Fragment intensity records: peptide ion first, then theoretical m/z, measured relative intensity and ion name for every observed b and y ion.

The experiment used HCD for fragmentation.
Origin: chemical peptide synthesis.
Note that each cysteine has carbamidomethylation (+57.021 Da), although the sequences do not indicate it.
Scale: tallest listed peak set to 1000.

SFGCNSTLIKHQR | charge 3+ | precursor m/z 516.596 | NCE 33
-----
peak 175.1190 80 y1
peak 220.6219 20 y3^2
peak 235.1077 160 b2
peak 284.6693 10 y4^2
peak 292.1292 30 b3
peak 303.1775 80 y2
peak 341.2114 10 y5^2
peak 397.7534 10 y6^2
peak 440.2365 250 y3
peak 448.2773 40 y7^2
peak 491.7932 70 y8^2
peak 548.8147 170 y9^2
peak 568.3314 250 y4
peak 628.8300 160 y10^2
peak 657.3408 1000 y11^2
peak 681.4155 160 y5
peak 730.8750 30 y12^2
peak 794.4995 100 y6
peak 895.5472 70 y7
peak 982.5792 60 y8
peak 1096.6222 50 y9
-----

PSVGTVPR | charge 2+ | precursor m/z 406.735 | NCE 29
-----
peak 175.1190 100 y1
peak 185.0921 370 b2
peak 272.1717 90 y2
peak 371.2401 40 y3
peak 472.2878 80 y4
peak 529.3093 710 y5
peak 628.3777 690 y6
peak 715.4097 1000 y7
-----

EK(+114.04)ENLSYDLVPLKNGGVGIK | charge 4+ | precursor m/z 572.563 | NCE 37
-----
peak 147.1128 150 y1
peak 159.1128 10 y3^2
peak 260.1969 40 y2
peak 317.2183 90 y3
peak 372.1878 80 b2
peak 386.7374 80 y8^2
peak 416.2867 30 y4
peak 443.2794 50 y9^2
peak 473.3082 30 y5
peak 491.8058 830 y10^2
peak 501.2303 50 b3
peak 530.3297 130 y6
peak 541.3400 140 y11^2
peak 597.8821 30 y12^2
peak 615.2733 110 b4
peak 644.3726 340 y7
peak 653.3197 20 b10^2
peak 655.3956 100 y13^2
peak 714.3794 10 b19^3
peak 728.3574 90 b5
peak 736.9272 60 y14^2
peak 772.4676 310 y8
peak 815.3893 50 b6
peak 885.5516 150 y9
peak 982.6044 1000 y10
peak 1081.6729 60 y11
peak 1093.4796 30 b8
-----

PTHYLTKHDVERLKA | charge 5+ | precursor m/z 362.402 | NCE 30
-----
peak 168.5870 200 b3^2
peak 218.1499 100 y2
peak 244.1712 30 y4^2
peak 250.1186 60 b4^2
peak 308.6925 60 y5^2
peak 323.1822 310 y8^3
peak 336.1666 380 b3
peak 358.2267 130 y6^2
peak 365.1857 60 b9^3
peak 399.5630 140 y10^3
peak 415.7402 230 y7^2
peak 437.2578 90 y11^3
peak 484.2696 1000 y8^2
peak 487.3351 90 y4
peak 489.7614 40 b8^2
peak 491.6122 50 y12^3
peak 493.2564 60 b12^3
peak 499.2299 200 b4
peak 537.2985 50 y13^3
peak 548.3171 80 y9^2
peak 598.8409 190 y10^2
peak 616.3777 320 y5
peak 655.3830 70 y11^2
peak 715.4461 230 y6
peak 830.4730 460 y7
peak 967.5320 190 y8
-----